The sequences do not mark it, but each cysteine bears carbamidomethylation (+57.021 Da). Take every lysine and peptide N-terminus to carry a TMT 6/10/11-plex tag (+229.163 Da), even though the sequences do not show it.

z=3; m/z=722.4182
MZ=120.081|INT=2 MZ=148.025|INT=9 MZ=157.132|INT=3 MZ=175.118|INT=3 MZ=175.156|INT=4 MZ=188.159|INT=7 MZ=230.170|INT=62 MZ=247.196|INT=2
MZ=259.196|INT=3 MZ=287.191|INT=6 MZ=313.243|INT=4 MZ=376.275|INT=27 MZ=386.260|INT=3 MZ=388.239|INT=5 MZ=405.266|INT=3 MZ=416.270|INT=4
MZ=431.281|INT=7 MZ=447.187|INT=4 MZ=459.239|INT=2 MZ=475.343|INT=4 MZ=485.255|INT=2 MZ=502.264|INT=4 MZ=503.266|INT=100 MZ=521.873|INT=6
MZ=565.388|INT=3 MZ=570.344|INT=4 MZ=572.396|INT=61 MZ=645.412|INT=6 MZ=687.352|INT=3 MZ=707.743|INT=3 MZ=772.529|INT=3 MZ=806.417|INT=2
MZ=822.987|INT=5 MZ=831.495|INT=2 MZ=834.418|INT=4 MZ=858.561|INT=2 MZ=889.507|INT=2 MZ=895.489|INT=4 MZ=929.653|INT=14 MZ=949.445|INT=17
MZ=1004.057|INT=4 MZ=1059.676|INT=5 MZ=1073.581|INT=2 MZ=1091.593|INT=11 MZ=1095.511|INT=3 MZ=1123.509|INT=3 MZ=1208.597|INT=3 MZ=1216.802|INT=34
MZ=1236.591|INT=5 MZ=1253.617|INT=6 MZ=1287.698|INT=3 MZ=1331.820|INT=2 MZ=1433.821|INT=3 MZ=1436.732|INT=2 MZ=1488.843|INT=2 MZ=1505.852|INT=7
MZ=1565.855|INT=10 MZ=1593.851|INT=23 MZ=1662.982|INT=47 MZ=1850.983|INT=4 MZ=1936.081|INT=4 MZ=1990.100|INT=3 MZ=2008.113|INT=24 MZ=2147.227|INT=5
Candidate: GTDPSFDSSLKPVK
Conf.: almost certain, 99%
Mods: only the fixed ones | Formula: C89[13C]12H164N19[15N]3O29 | Calculated monoisotopic mass: 2164.2348 Da | Explained intensity: 75% | Bond coverage: 12 of 13 | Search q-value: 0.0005 | Source protein: Roquin-1 (Rc3h1, Q4VGL6) | Order not fixed by the main ion series: P4-S5
Interpreted peaks:
ion	m/z
immonium F	120.081
whole tag	230.170
a1	259.196
b1	287.191
y1	376.275
b2	388.239
int DPSF	447.187
y2	475.343
b3-H2O	485.255
b3	503.266
y5++	521.873
y6++	565.388
y3	572.396
int SSLK	645.412
b5	687.352
y11-H2O++	822.987
b6	834.418
y12++	889.507
b13++	895.489
y4	929.653
b7	949.445
a9	1095.511
b9	1123.509
a10	1208.597
y7	1216.802
b10	1236.591
y8	1331.820
a11	1565.855
b11	1593.851
y11	1662.982

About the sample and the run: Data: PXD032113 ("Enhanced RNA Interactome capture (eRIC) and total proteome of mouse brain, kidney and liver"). The analysed material came from Mus musculus. Recorded for this sample: strain: C57BL/6J; genotype: wild type. Cleaved with trypsin. For these measurements the instrument was Orbitrap Fusion Lumos.